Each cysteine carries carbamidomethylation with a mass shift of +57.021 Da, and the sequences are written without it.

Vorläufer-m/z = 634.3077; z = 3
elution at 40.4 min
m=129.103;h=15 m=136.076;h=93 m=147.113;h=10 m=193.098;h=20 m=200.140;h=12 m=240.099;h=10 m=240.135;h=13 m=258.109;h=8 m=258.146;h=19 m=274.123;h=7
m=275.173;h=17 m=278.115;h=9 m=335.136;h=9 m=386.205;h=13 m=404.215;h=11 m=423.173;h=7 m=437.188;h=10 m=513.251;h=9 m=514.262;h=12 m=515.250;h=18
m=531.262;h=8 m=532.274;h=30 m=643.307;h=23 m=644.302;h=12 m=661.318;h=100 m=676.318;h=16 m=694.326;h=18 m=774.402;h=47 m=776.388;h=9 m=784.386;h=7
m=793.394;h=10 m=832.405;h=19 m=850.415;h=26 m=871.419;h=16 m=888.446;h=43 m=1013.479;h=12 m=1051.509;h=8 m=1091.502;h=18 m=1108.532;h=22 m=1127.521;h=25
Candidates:
  EKLCYVGYNIEQEQK: confident
Monoisotopic mass: 1899.9037 Da
Mass error: -1.3 ppm
Share of listed intensity explained: 92%
From protein: Actin-related protein 2 (ACTR2, P61160)
Order not shown by the fragments: E1-K2, L3-C4
Marked peaks: 129.103: y1-H2O, 136.076: Imm-Y, 147.113: y1, 240.099: internal-EQ-H2O, 240.135: b2-H2O, 258.109: internal-EQ, 258.146: b2, 274.123: internal-LC, 275.173: y2, 278.115: internal-YN, 335.136: internal-GYN, 386.205: y3-H2O, 404.215: y3, 423.173: internal-CYV, 437.188: internal-LCY, 513.251: b4-H2O, 514.262: y4-H2O, 515.250: y4-NH3, 531.262: b4, 532.274: y4, 643.307: y5-H2O, 661.318: y5, 676.318: b5-H2O, 694.326: b5, 774.402: y6, 793.394: b6, 832.405: b7-H2O, 850.415: b7, 871.419: y7-NH3, 888.446: y7, 1013.479: b8, 1051.509: y8, 1091.502: y9-NH3, 1108.532: y9, 1127.521: b9

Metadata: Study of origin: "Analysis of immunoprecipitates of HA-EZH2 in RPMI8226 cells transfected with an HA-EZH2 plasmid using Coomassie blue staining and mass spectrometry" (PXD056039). Sample organism: Homo sapiens. Experimental condition: strain: RPMI8226; material: myeloma cell line immunoprecipitate; genotype: transfected with HA-EZH2 plasmid; treatment: anti-HA immunoprecipitation (bait HA-EZH2); extract: anti-HA immunoprecipitate, SDS-PAGE gel band, trypsin digest. Protease: trypsin. Recorded with HCD fragmentation (instrument: LTQ Orbitrap).